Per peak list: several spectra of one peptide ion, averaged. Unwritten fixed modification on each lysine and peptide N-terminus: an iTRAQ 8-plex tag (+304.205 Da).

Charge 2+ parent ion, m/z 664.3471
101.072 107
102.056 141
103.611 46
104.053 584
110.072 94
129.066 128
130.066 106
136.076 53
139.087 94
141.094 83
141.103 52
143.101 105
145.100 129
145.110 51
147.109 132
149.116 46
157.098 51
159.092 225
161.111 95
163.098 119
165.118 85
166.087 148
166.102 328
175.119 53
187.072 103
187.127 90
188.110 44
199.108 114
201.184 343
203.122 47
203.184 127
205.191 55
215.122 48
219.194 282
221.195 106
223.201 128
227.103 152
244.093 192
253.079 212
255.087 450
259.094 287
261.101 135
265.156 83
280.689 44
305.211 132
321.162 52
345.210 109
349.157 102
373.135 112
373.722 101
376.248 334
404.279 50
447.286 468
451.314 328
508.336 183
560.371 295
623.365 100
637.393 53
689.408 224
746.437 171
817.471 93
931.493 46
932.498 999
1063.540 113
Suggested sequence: AALEGADMVF
Confidence in the match: high, 99%
Modified residues: only the fixed ones
Formula: C52[13C]7H94N13[15N]O18S
Explained intensity: 40%
Bonds covered: 9 of 9
From protein: Cell division protein FtsZ (ftsZ, P0A9A6)
Residues: 90-99
Organism: Escherichia coli
Ion assignments: 102.056 -> Imm-E, 104.053 -> Imm-M, 166.087 -> y1, 244.093 -> GAD internal, 265.156 -> y2, 305.211 -> whole tag, 373.135 -> EGAD internal, 376.248 -> b1, 447.286 -> b2, 560.371 -> b3, 689.408 -> b4, 746.437 -> b5, 817.471 -> b6, 932.498 -> b7, 1063.540 -> b8

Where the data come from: Species: Escherichia coli. Frag. method: HCD.